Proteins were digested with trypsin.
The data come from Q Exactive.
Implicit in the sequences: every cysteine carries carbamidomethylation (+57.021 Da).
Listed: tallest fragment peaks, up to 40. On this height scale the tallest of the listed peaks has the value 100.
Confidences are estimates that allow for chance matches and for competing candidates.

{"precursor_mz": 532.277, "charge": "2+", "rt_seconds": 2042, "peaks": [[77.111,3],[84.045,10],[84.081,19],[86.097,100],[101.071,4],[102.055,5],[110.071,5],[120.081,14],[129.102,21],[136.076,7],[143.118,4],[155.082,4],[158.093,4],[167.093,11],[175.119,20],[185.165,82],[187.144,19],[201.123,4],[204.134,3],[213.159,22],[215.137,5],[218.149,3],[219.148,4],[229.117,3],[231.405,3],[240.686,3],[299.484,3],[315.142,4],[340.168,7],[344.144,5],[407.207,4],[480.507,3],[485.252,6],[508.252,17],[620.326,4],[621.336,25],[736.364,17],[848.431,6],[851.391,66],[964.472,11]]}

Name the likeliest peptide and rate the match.
- VLDDLTMTR [99%]

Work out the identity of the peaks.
{"immonium L/I": 86.097, "a2": 185.165, "y7": 851.391, "y5": 621.336, "b2": 213.159, "y1": 175.119, "int. LT-CO": 187.144, "y4": 508.252, "y6": 736.364, "y8": 964.472, "int. LDD": 344.144, "int. LT": 215.137, "int. LD-CO": 201.123, "y3": 407.207, "y1-NH3": 158.093, "int. LD": 229.117}